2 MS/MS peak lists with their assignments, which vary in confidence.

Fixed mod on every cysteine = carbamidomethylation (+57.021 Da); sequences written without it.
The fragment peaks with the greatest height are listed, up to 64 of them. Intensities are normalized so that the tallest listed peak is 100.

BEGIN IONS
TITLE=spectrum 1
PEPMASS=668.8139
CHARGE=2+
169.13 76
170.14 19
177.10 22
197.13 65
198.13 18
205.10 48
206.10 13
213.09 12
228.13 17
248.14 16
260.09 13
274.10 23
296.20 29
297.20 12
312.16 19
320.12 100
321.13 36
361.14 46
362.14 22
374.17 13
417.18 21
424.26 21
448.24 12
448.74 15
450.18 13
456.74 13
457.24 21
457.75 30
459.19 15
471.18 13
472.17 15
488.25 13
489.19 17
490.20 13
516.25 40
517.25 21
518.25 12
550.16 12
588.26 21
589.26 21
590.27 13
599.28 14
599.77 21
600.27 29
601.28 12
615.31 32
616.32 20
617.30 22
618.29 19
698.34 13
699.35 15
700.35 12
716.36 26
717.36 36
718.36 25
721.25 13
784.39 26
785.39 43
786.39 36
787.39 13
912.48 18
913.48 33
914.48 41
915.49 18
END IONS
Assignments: nothing assigned
ID: no reliable match
Neutral mass: 1335.613 Da

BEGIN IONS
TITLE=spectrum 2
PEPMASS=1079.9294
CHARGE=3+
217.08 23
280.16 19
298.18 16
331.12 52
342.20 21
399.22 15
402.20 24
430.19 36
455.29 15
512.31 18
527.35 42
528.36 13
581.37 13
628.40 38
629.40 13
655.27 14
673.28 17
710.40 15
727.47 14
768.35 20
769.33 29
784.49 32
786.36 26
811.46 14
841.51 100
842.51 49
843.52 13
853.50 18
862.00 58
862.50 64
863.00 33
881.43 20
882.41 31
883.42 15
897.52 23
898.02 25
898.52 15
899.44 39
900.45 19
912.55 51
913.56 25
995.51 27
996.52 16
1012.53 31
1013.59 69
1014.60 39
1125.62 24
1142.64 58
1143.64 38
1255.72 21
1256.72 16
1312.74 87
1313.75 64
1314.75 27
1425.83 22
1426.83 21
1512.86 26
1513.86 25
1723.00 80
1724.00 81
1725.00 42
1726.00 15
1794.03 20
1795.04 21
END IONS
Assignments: nothing assigned
ID: unidentified
Neutral mass: 3236.766 Da

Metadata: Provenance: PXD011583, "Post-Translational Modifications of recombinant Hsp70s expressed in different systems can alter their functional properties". The study examines post-translational modifications (phosphorylation, ubiquitination, acetylation) of recombinant Hsp70 proteins produced in different expression systems, and whether these modifications alter their functional properties. Purified proteins were separated by SDS-PAGE and gel sections were analysed by LC-MS/MS with an inclusion list of predicted modified peptides. Acquired on Q Exactive. Expect fragment mass errors of up to 0.5 m/z.